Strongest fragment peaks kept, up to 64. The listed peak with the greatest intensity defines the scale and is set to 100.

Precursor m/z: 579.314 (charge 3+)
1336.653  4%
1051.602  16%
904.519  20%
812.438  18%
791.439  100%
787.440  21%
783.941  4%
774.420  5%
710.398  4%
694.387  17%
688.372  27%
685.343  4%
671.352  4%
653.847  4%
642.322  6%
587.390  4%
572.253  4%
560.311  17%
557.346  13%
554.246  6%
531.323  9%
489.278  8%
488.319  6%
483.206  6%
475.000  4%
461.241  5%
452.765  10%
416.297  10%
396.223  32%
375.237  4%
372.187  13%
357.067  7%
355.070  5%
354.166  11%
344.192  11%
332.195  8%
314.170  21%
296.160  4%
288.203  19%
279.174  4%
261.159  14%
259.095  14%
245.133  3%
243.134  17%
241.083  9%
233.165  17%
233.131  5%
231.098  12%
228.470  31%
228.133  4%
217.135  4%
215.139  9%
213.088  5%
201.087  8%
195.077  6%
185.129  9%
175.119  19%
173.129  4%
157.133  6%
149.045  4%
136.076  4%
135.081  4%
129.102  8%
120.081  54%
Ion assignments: 175.119: y1, 416.297: y3, 531.323: y4, 694.387: y5, 791.439: y6, 396.223: y6++, 904.519: y7, 452.765: y7++, 1051.602: y8, 259.095: b2, 572.253: b5, 685.343: b6, 774.420: y6-NH3, 241.083: b2-H2O, 354.166: b3-H2O, 483.206: b4-H2O, 554.246: b5-H2O, 231.098: a2, 157.133: internal AL-CO, 185.129: internal AL, 201.087: internal EA, 215.139: internal EL-CO, 233.165: internal LF-CO, 243.134: internal EL, 261.159: internal LF, 296.160: internal LEA-H2O, 314.170: internal LEA, 332.195: internal ALF, 461.241: internal EALF, 120.081: immonium F, 136.076: immonium Y
Best match: EELEALFLPYDLKR, near certain, 99%
Molecular formula: C81H126N18O24
Monoisotopic mass: 1734.9192 Da
Share of listed intensity explained: 63%
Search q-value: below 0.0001
Protein: RNA cytidine acetyltransferase (NAT10, Q9H0A0)
Protein positions: 811-824
Species: Homo sapiens
Stretches of unproven order: L3-A5, L12-K13

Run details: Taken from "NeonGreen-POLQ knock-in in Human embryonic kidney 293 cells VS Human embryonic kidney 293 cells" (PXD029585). The sample analysed here came from Homo sapiens. The digestion used trypsin. The peptide ions were fragmented by HCD; the mass spectrometer was Orbitrap Exploris 480.